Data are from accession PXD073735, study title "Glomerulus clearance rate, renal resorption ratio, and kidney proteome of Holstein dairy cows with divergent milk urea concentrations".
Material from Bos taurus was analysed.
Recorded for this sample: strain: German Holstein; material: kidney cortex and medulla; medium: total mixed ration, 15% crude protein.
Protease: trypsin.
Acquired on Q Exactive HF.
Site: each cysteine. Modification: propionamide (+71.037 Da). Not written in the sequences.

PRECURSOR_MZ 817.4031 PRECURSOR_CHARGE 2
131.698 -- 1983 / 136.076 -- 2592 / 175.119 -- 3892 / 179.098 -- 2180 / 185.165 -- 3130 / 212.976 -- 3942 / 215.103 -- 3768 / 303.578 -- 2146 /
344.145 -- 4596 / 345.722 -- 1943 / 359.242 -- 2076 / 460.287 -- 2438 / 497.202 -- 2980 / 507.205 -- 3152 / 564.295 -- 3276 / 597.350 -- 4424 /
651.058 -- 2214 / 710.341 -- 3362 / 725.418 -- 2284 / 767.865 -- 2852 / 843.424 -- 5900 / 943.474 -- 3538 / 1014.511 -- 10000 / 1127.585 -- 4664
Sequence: VDEYLAW(diox)QHTALR
Probability: 90%
Elemental formula: C73H108N20O23
Monoisotopic mass: 1632.7896 Da
Intensity explained: 68%
Cleavages seen: 11 of 12
Source protein: Glutathione S-transferase theta-1 (GSTT1, Q2NL00)
Protein positions: 95-107
Organism: Bos taurus
Neutral mass: 1632.792 Da
Order not shown by the fragments: A11-L12
Ion assignments: 1014.511: y8; 1127.585: y9; 344.145: b3; 597.350: y5; 175.119: y1; 215.103: b2; 943.474: y7; 710.341: y11^2; 564.295: y9^2; 507.205: b4; 767.865: y12^2; 136.076: Y immonium; 460.287: y4; 725.418: y6; 359.242: y3